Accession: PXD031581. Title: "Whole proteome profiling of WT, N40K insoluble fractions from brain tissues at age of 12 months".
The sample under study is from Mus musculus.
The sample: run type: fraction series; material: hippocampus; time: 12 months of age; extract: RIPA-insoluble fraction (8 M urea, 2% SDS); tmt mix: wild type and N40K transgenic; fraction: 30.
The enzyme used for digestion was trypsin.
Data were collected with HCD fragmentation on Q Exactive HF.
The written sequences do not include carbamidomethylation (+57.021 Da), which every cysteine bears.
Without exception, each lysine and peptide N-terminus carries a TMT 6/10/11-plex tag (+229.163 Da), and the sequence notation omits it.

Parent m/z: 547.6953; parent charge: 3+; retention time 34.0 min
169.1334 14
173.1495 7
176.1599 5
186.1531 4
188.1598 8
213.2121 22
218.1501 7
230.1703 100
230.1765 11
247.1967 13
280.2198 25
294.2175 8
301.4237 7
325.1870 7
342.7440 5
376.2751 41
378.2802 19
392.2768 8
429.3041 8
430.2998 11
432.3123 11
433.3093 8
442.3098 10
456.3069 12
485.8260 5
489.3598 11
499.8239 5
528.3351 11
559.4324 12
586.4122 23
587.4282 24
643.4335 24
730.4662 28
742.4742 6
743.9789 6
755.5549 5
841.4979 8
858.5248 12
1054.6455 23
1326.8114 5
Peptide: KPVQSGPLK
Posterior probability: 0.99
Competing matches: nothing close
Mods: only the fixed ones | Molecular formula: C67[13C]12H136N15[15N]3O18 | Precursor mass error: +2.9 ppm | Matched intensity: 63% | Bond coverage: 8 of 8 | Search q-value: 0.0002 | Taxon: Mus musculus | Neutral mass: 1640.064 Da | Order not shown by the fragments: none
Ion assignments:
230.1703 tag ion
294.2175 b1 2+
325.1870 int(PVQ)
342.7440 b2 2+
376.2751 y1
392.2768 b3 2+
456.3069 b4 2+
489.3598 y2
499.8239 b5 2+
528.3351 b6 2+
559.4324 a1
586.4122 y3
587.4282 b1
643.4335 y4
730.4662 y5
755.5549 a3
841.4979 y6-NH3
858.5248 y6
1054.6455 y8